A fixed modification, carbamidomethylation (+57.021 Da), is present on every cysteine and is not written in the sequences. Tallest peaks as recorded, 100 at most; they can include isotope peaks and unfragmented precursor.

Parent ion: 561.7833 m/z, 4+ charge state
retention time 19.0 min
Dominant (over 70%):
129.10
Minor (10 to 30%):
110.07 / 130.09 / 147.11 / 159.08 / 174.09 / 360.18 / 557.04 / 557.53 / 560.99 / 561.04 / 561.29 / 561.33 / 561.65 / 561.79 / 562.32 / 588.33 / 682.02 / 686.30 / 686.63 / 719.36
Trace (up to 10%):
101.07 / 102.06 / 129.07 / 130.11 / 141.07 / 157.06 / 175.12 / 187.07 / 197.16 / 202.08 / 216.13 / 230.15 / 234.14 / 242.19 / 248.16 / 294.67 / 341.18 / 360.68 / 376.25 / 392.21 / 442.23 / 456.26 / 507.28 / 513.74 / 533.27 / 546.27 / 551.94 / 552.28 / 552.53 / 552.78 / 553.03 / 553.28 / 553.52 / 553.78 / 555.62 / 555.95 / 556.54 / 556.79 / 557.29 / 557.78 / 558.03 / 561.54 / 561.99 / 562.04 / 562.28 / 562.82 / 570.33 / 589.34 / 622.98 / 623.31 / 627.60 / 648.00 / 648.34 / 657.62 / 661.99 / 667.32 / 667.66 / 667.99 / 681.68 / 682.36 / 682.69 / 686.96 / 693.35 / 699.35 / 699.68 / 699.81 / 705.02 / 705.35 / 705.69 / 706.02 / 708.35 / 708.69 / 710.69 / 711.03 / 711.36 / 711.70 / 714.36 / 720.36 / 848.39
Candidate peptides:
* NSTSLKEKEHNKEPDSSVSK | 90%
PTMs: none
Calculated monoisotopic mass: 2243.1030 Da
Mass error: +0.5 ppm
Bonds covered: 8 of 19
Residues the ladder does not order: S4-K12, P14-D15, S16-V18
Fragment annotation:
102.06,Imm-E
110.07,Imm-H
129.10,y1-H2O
130.09,y1-NH3
130.11,y1-H2O isotope
147.11,y1
174.09,a2
202.08,b2
216.13,y2-H2O
234.14,y2
360.18,y7^2
360.68,y7^2 isotope
507.28,y5
533.27,y19^4
557.53,precursor-NH3^4
557.78,precursor-NH3^4 isotope
558.03,precursor-NH3^4 2nd isotope
648.00,y17^3
648.34,y17^3 isotope
681.68,y18^3
682.02,y18^3 isotope
682.36,y18^3 2nd isotope
682.69,y18^3 3rd isotope
710.69,y19^3
711.03,y19^3 isotope
711.36,y19^3 2nd isotope
711.70,y19^3 3rd isotope
719.36,y7
720.36,y7 isotope
848.39,y8

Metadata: Sample origin: Homo sapiens. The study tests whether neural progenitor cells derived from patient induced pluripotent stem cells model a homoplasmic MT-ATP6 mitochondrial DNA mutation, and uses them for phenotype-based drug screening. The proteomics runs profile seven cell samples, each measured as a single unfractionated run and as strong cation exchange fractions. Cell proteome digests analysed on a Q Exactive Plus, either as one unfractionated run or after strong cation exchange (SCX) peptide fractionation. Digestion enzyme: trypsin. The data were collected using HCD fragmentation.